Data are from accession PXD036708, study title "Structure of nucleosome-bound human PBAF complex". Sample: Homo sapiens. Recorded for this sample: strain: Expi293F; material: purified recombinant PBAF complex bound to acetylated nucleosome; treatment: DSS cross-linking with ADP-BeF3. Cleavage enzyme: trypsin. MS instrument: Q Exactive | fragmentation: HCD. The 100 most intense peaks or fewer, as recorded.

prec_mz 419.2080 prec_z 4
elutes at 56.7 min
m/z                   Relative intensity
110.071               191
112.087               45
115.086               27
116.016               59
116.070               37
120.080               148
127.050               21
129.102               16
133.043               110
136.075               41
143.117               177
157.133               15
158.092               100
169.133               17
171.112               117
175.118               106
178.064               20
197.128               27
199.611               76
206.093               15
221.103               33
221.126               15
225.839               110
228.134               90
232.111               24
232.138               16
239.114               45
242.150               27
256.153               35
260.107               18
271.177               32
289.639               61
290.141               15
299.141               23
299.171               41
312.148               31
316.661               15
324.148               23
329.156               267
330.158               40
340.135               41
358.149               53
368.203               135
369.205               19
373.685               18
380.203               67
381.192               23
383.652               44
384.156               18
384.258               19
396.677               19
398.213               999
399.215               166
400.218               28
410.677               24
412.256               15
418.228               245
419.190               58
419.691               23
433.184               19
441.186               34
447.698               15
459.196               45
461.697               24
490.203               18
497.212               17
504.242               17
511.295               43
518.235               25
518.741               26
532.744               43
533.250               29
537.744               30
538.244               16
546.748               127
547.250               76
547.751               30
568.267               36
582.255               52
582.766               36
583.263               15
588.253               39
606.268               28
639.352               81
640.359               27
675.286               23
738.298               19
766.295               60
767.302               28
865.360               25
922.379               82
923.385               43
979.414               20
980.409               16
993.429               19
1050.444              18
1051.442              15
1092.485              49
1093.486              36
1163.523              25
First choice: GYHTFC[Carbamidomethyl]VGLGAIPS[Dehydrated]GR
Match confidence: fairly confident
Alternative assignments: none in contention
Mods: carbamidomethylation on C6 and dehydration on S14; Theoretical neutral mass: 1672.8144 Da; Precursor mass error: -6.9 ppm; Source protein: PHD finger protein 10 (PHF10, Q8WUB8); Organism: Homo sapiens
Peak assignments: imm(H) at 110.07; imm(R-NH3) at 112.09; imm(F) at 120.08; internal S[Dehydrated]G at 127.05; imm(C(cam)) at 133.04; imm(Y) at 136.08; internal GL-CO at 143.12; y1-NH3 at 158.09; internal GL at 171.11; y1 at 175.12; y4++ at 199.61; internal HT-H2O at 221.10; internal GLG at 228.13; internal C[Carbamidomethyl]V-CO at 232.11; y2 at 232.14; internal HT at 239.11; internal LGA at 242.15; y5++ at 256.15; internal C[Carbamidomethyl]V at 260.11; internal GLGA at 299.17; b3-H2O at 340.14; b3 at 358.15; y8-NH3++ at 368.20; y4-H2O at 380.20; y4-NH3 at 381.19; b6++ at 383.65; b6++ iso1 at 384.16; y4 at 398.21; y4 iso1 at 399.22; y4 iso2 at 400.22; b7++ at 433.18; b4-H2O at 441.19; b4 at 459.20; b8++ at 461.70; y5 at 511.30; b9++ at 518.24; b9++ iso1 at 518.74; b10-H2O++ at 537.74; b10-H2O++ iso1 at 538.24; b10++ at 546.75; b10++ iso1 at 547.25; b10++ iso2 at 547.75; b5-H2O at 588.25; b5 at 606.27; y7 at 639.35; y7 iso1 at 640.36; a6 at 738.30; b6 at 766.30; b6 iso1 at 767.30; b7 at 865.36; b8 at 922.38; b8 iso1 at 923.39; b10 at 1092.49; b10 iso1 at 1093.49; b11 at 1163.52